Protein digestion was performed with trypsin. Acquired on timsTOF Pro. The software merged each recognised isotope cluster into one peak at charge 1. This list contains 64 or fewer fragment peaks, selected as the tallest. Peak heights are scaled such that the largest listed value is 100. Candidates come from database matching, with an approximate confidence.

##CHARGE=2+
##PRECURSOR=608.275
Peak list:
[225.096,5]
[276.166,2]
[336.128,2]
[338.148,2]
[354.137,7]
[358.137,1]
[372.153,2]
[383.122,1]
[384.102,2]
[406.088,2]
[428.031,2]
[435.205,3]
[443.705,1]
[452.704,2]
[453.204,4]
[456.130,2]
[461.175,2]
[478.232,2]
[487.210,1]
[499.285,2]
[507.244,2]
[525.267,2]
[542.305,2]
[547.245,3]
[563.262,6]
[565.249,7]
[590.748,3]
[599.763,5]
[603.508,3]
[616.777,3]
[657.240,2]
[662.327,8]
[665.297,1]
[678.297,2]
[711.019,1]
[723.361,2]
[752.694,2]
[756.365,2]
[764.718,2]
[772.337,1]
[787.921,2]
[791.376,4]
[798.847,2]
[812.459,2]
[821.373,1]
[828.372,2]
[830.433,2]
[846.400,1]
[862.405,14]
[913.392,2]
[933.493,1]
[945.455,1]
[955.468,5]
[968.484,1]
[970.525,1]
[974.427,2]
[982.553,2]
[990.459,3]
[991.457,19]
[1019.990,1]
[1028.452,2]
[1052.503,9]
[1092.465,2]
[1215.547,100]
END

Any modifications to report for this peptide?
Yes. To be listed: deamidation on Q5.

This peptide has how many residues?
Its length is 10 residues.

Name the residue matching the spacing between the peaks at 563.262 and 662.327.
Taking the difference yields 99.065, in agreement with valine (V), residue mass 99.068.

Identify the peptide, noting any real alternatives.
SHEAQ[Deamidated]VQEMR
Assignment confidence: confident
Close rivals: -

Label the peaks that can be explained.
b2+ at 225.096, b3-H2O+ at 336.128, HEA internal at 338.148, b3+ at 354.137, y3+ at 435.205, y4+ at 563.262, precursor-NH3++ at 599.763, y5+ at 662.327, y6+ at 791.376, y7+ at 862.405, y8-NH3+ at 974.427, y8+ at 991.457, precursor+ at 1215.547

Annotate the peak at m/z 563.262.
The ion observed at m/z 563.262 is y4+. It represents the last 4 residues (QEMR), charge 1+.